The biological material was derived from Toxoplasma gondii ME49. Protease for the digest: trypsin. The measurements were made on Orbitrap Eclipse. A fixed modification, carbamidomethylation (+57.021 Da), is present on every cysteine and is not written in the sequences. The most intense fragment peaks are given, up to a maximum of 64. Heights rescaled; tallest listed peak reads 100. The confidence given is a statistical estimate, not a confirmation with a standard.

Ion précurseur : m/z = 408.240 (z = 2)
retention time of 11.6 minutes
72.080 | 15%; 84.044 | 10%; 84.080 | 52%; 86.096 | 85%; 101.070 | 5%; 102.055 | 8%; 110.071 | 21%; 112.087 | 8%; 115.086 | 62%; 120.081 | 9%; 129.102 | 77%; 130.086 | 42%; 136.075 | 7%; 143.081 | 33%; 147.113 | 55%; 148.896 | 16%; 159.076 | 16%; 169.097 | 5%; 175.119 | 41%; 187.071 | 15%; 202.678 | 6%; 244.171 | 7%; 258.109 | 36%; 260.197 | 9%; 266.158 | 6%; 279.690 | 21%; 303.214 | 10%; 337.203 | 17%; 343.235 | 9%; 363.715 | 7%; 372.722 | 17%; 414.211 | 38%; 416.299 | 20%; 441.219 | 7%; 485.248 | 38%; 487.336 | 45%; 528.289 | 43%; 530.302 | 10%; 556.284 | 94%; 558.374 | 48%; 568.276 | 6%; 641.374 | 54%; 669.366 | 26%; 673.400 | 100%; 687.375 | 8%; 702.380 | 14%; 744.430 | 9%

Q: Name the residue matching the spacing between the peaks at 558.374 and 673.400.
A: The spacing of 115.026 matches aspartate (D), whose residue mass is 115.027.

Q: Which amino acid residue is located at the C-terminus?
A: Arginine (R).

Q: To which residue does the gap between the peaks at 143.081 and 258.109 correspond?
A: They sit 115.028 apart, and that matches aspartate (D) (residue mass 115.027).

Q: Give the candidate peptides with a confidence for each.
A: AADAALKR
P(correct): 99%
Runners-up: none

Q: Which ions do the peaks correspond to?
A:
673.400 y6
86.096 immonium L/I
115.086 a2
84.080 immonium K-NH3
558.374 y5
487.336 y4
175.119 y1
258.109 b3
143.081 b2
279.690 y5 2+
416.299 y3
372.722 y7 2+
337.203 y6 2+
159.076 internal AD-CO
187.071 internal AD
303.214 y2
744.430 y7
112.087 immonium R-NH3
244.171 y4 2+
363.715 y7-H2O 2+

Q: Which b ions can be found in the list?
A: b2 and b3.

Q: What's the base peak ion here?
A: The peak at m/z 673.400 comes from y6, that is, the last 6 residues (DAALKR), charge 1+.

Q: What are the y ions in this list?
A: y1, y2, y3, y4, y5, y6 and y7.